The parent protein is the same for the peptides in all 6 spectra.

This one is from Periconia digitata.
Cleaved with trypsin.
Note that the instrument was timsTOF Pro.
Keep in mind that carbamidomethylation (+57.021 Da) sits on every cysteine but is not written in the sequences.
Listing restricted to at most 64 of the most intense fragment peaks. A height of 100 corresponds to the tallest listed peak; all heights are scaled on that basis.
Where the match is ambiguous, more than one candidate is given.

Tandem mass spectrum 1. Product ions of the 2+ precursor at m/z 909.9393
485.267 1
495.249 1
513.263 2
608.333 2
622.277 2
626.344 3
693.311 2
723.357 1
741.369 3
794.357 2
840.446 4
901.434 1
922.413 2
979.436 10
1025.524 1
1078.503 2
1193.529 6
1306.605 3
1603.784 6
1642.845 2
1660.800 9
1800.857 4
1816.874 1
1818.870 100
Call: SAGPSLIDVGQTASSDASR, probability 0.99
Marked peaks:
1818.870	p
979.436	y10
1660.800	y17
1603.784	y16
1193.529	y12
840.446	b9
741.369	b8
1306.605	y13
626.344	b7
794.357	y8
513.263	b6
1078.503	y11
693.311	y7
922.413	y9
608.333	b7-H2O
622.277	y6
901.434	p-NH3++
485.267	a6
495.249	b6-H2O
1025.524	b11
723.357	b8-H2O

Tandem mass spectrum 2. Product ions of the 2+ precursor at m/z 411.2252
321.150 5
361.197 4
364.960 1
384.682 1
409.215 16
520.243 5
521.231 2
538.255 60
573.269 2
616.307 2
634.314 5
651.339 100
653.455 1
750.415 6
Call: AVIEAYR, probability 0.99
Marked peaks:
651.339	y5
538.255	y4
409.215	y3
750.415	y6
634.314	y5-NH3
321.150	y2-NH3
520.243	y4-H2O
521.231	y4-NH3

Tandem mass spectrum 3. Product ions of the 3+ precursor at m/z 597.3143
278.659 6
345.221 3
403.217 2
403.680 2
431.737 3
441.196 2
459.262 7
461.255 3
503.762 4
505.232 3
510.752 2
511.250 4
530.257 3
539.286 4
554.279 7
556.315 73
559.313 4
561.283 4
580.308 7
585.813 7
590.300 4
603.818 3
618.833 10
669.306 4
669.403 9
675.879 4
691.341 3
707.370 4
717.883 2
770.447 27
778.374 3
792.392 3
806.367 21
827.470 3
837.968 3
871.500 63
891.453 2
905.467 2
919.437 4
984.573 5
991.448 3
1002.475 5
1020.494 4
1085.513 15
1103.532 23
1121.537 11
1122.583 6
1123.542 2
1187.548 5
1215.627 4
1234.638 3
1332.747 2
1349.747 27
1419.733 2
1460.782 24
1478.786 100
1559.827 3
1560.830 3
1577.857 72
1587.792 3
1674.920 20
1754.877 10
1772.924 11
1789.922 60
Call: DPVELDHITTLPNGIR, probability 0.99
Marked peaks:
1478.786	y13
556.315	y5
1577.857	y14
871.500	y8
1349.747	y12
770.447	y7
1460.782	y13-H2O
1103.532	b10-H2O
806.367	b7
1674.920	y15
1121.537	b10
618.833	y11++
669.403	y6
459.262	y4
554.279	b5
278.659	y5++
1002.475	b9-H2O
984.573	y9
1020.494	b9
561.283	b10++
539.286	y5-NH3
669.306	b6
919.437	b8
837.968	y15++
778.374	a7
1560.830	y14-NH3
691.341	internal-PVELDH
1234.638	b11
1559.827	y14-H2O
345.221	y3
891.453	a8
510.752	b9++
403.680	b7++
1332.747	y12-NH3
441.196	b4

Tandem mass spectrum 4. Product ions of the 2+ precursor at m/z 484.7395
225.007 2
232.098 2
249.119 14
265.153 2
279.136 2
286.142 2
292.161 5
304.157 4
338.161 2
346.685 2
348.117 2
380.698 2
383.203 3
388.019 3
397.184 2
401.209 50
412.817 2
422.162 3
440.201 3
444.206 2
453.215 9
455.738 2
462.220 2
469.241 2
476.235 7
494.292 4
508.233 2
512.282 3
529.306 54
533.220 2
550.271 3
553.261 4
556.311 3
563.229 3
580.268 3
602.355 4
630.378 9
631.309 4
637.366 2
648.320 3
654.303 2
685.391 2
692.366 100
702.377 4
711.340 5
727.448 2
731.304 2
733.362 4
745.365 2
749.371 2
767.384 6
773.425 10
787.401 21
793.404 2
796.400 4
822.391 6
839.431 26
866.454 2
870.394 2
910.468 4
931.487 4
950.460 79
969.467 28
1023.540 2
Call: EFYKPER, probability 0.99
Marked peaks:
692.366	y5
529.306	y4
401.209	y3
839.431	y6
249.119	a2
292.161	internal-YK
304.157	y2
422.162	b3-H2O
512.282	y4-NH3
383.203	y3-H2O
265.153	y4++
346.685	y5++

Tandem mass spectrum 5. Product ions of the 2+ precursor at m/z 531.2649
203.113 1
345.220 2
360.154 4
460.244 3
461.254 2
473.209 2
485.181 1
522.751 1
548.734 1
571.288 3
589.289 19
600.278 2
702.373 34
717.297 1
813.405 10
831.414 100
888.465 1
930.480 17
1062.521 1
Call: MVELEDLGR, probability 0.99
Marked peaks:
831.414	y7
702.373	y6
589.289	y5
930.480	y8
813.405	y7-H2O
360.154	b3
571.288	y5-H2O
460.244	y4
345.220	y3
717.297	b6
522.751	p-NH3++

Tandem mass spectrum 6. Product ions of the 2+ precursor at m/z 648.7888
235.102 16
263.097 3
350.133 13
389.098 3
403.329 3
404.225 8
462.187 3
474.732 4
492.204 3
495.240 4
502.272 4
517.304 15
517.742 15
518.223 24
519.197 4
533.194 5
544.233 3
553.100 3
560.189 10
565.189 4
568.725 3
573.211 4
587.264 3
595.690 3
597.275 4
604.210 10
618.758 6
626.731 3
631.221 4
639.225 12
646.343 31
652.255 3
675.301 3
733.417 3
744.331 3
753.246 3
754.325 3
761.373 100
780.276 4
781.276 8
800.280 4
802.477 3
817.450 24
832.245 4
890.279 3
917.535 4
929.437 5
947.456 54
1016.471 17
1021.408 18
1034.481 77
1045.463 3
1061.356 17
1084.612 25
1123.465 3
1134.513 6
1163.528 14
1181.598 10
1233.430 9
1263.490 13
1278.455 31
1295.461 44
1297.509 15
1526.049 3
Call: DFSWDEIQTR, probability 0.99
Marked peaks:
761.373	y6
1034.481	y8
947.456	y7
646.343	y5
1021.408	b8
1016.471	y8-H2O
235.102	a2
517.742	y8++
517.304	y4
1163.528	y9-H2O
350.133	b3
404.225	y3
929.437	y7-H2O
780.276	b6
744.331	y6-NH3
544.233	internal-WDEI
263.097	b2

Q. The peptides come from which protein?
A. Mitochondrial-processing peptidase subunit alpha (PDIGIT_LOCUS3208, A0A9W4XIX5).

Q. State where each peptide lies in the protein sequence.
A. DPVELDHITTLPNGIR (43-58), AVIEAYR (214-220), EFYKPER (222-228), SAGPSLIDVGQTASSDASR (255-273), MVELEDLGR (484-492), DFSWDEIQTR (556-565).

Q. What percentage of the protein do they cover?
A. 68/574 residues (12%).